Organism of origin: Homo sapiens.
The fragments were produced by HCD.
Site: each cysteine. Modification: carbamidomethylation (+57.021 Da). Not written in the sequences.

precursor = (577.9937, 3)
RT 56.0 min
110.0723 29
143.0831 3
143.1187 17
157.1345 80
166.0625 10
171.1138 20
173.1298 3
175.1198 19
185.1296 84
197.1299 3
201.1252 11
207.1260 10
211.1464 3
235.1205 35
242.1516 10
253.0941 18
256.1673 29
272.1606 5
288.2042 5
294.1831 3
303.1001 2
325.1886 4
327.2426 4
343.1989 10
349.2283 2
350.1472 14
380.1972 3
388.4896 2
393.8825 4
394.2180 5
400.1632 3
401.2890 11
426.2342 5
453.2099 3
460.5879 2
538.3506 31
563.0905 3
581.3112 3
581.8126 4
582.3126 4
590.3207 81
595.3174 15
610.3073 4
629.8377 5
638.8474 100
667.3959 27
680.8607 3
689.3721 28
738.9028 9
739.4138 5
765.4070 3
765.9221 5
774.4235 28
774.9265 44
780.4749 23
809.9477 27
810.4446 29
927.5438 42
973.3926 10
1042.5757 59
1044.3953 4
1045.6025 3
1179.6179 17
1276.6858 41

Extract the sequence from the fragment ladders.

Charge 3+ and m/z 577.9937 put the neutral mass of the precursor at 1730.959 Da.

From the C-terminus, the y series, with water plus one proton (19.018) as its origin:
y1 175.1198: +156.1020 = R
y2 288.2042: +113.0844 = L/I
y3 401.2890: +113.0848 = L/I
y4 538.3506: +137.0616 = H
y5 667.3959: +129.0453 = E
y6 780.4749: +113.0790 = L/I
y7 927.5438: +147.0689 = F
y8 1042.5757: +115.0319 = D
y10 1276.6858: +234.1101 = perhaps A + Y, or F + S, or H + P (order unknown)
From the final y ion to the whole peptide (MH+): 455.28 = a gap, left open

b ladder as read from the N-terminus, with a proton (1.007) as the base:
b2 185.1296: +184.1223 = perhaps A + L/I (order unknown)
b3 256.1673: +71.0377 = A

Across the two ladders, b 256.1673 to the complement of y 1276.6858: 200.12 = perhaps L/I + S, or T + V (order unknown)

Combined: {184.1223}A{200.12}{234.1101}DFLEHLLR. These steps give only the mass of each gap. L stands for leucine or isoleucine, which have the same mass.

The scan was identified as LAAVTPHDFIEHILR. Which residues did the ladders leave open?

184.1223: LA, 184.121 by calculation
200.12: VT, 200.116 by calculation
234.1101: PH, 234.112 by calculation
Total: 1730.947 Da calculated, 1730.959 Da from the precursor.

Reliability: confident
Marked peaks: y1 175.12, y2 288.20, y3 401.29, y4 538.35, y5 667.40, y6 780.47, y7 927.54, y8 1042.58, y9++ 590.32, y10 1276.69, y10++ 638.85, y11++ 689.37, y12++ 738.90, y13++ 774.42, y14++ 809.95, b2 185.13, b3 256.17, y9-H2O++ 581.31, y9-NH3++ 581.81, y10-H2O++ 629.84, y11-NH3++ 680.86, a2 157.13, internal AA 143.08, internal AV-CO 143.12, internal AV 171.11, internal VT-CO 173.13, internal VT 201.13, internal PH-CO 207.13, internal PH 235.12, internal AAV 242.15, internal HD 253.09, internal AVT 272.16, internal AAVT 343.20, internal PHD 350.15, internal IEH 380.20, internal HDF 400.16, imm(H) 110.07, y9-NH3++ 13C 582.31, y13++ 13C 774.93, y14++ 13C 810.44